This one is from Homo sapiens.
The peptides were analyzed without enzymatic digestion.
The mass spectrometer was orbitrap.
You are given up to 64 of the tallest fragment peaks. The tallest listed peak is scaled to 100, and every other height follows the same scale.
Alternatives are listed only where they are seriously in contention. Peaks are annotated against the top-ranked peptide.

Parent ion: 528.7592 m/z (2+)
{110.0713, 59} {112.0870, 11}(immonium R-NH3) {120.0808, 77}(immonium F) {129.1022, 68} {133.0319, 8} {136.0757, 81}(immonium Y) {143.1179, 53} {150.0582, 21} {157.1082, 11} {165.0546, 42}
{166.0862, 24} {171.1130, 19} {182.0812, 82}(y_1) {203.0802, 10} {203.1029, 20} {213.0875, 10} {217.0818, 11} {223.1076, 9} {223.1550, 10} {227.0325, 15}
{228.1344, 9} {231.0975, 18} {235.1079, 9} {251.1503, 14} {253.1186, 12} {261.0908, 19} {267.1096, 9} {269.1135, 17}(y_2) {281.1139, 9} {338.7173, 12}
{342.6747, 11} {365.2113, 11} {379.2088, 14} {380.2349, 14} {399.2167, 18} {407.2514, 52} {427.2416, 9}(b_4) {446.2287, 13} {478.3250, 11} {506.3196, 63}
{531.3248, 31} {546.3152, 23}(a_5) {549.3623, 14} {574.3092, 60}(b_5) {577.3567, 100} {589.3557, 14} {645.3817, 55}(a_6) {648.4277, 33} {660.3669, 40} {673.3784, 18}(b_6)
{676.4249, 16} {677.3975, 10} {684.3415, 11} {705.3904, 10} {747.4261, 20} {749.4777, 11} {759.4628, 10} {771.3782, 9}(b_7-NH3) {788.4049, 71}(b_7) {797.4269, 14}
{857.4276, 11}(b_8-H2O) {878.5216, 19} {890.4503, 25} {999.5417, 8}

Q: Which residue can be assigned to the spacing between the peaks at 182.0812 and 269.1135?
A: The difference is 87.0323, which corresponds to serine (S), residue mass 87.0320.

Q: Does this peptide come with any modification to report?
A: No, none.

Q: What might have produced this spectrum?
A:
1. RQAAFVDSY [firm]